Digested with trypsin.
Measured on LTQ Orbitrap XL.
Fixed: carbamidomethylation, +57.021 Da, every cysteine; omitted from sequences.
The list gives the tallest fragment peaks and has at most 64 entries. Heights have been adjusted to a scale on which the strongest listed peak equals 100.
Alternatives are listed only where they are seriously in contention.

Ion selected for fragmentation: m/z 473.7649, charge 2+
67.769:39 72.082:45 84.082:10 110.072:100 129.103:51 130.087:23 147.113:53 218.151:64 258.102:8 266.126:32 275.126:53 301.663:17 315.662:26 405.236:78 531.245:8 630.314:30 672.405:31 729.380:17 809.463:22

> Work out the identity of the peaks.
mz,ion
147.113,y1+ +K
218.151,y2+ +A
672.405,y6+
809.463,y7+ +H
405.236,y7++
275.126,b2+ +HH
531.245,b4+ +QQ
266.126,b4++
630.314,b5+ +V
315.662,b5++
729.380,b6+ +V
129.103,y1-H2O+
130.087,y1-NH3+
72.082,imm. V
84.082,imm. K-NH3
110.072,imm. H

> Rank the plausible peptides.
1) HHQQVVAK (near certain)

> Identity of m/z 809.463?
The ion y7+ accounts for m/z 809.463: the last 7 residues (HQQVVAK), charge 1+.